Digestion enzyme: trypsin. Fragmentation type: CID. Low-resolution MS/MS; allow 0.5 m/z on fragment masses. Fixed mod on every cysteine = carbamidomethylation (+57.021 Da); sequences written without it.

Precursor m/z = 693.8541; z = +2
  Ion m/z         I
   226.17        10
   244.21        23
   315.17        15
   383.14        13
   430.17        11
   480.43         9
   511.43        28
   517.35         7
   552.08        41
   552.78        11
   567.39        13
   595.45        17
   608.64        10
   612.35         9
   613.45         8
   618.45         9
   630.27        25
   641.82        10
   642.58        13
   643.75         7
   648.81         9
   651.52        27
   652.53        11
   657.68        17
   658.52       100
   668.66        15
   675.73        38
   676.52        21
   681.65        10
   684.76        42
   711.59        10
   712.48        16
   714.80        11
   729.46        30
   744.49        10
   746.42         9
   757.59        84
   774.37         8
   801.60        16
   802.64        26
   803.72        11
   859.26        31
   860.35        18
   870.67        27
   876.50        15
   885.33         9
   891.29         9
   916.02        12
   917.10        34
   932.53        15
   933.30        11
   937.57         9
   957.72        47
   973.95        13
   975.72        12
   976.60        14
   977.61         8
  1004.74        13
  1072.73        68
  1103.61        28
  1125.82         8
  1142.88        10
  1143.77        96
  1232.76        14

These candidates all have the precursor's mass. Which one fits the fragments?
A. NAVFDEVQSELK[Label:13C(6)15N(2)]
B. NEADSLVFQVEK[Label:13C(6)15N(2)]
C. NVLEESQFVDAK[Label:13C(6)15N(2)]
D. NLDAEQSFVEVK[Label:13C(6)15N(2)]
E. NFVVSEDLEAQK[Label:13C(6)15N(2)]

It's B: NEADSLVFQVEK[Label:13C(6)15N(2)].

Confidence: secure
Ions assigned: b2-H2O 226.17; b2 244.21; b3 315.17; b4 430.17; y4 511.43; b5 517.35; b6-H2O 612.35; b6 630.27; y5 658.52; precursor-H2O 2+ 684.76; b7-NH3 712.48; b7 729.46; y6 757.59; y7 870.67; b8 876.50; y8 957.72; a9 976.60; b9 1004.74; y9 1072.73; b10 1103.61; y10-H2O 1125.82; y10 1143.77; b11 1232.76